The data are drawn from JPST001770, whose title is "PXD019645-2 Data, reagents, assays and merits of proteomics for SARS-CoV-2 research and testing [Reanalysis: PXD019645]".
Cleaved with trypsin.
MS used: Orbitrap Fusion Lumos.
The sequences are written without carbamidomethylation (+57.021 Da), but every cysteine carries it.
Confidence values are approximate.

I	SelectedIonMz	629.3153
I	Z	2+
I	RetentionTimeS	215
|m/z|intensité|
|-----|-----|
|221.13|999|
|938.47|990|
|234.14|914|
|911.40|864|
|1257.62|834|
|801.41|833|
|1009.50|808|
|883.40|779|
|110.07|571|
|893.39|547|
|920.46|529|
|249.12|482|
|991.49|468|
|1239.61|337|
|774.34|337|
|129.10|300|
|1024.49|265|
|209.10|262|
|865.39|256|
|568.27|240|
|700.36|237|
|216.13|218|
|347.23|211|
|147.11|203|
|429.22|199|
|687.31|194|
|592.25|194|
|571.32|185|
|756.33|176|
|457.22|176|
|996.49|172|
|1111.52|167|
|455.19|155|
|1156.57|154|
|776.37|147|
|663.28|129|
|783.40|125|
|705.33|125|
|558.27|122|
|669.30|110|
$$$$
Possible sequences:
  KPSQADM(+15.99)LHSK, uncertain, 50%
  KPSQADM(+15.99)HLSK, outside chance, 5%
Neutral mass: 1256.616 Da
Marked peaks, assuming the first: [(234.14, "y2"), (1257.62, "prec"), (110.07, "Imm-H"), (774.34, "b7"), (129.10, "y1-H2O"), (1024.49, "b9"), (216.13, "y2-H2O"), (147.11, "y1"), (756.33, "b7-H2O"), (996.49, "a9"), (1111.52, "b10")]